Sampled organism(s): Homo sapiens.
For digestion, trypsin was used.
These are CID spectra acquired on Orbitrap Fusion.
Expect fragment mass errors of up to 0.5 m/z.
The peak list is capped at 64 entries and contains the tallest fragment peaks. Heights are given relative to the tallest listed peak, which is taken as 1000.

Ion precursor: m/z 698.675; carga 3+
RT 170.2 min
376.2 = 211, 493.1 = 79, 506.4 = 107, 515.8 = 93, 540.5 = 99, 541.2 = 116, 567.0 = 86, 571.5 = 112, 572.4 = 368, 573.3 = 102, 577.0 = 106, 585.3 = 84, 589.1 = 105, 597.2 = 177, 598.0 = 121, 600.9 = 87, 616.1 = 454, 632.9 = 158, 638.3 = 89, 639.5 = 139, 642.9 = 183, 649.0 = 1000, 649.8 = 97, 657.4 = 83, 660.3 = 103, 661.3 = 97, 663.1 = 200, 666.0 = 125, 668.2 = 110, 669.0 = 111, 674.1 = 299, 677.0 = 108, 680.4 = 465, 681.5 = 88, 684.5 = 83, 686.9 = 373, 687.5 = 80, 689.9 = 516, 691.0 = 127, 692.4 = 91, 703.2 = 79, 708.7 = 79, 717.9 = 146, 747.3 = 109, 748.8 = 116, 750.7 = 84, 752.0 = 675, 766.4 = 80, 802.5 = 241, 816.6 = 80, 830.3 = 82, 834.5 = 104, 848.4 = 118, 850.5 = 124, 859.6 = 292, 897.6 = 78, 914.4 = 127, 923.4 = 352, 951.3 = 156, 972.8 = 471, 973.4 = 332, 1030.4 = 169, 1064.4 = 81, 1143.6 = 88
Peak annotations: 660.3: y5, 747.3: y6, 951.3: y8, 1064.4: y9, 830.3: b6, 1030.4: b8, 515.8: b8^2, 1143.6: b9, 572.4: b9^2, 600.9: b10^2, 717.9: b12^2, 766.4: b13^2, 859.6: b14^2, 923.4: b15^2, 972.8: b16^2, 708.7: b12-H2O^2
Candidate sequences:
#1 [TMT6plex]-IVEGSDAEIGM[Oxidation]SPWQVM: 90%
Modified residues: a TMT 6/10/11-plex tag on the N-terminus and oxidation on M11
Formula: C88[13C]4H145N20[15N]O30S2
Calculated mass: 2093.0012 Da
Backbone bonds with an ion: 10 of 16
Protein: Prothrombin (F2, P00734)
Protein's organism: Homo sapiens
Precursor neutral mass: 2093.003 Da
Peptide ends: one end was not made by the enzyme
Order taken from the database: I1-D6, A7-E8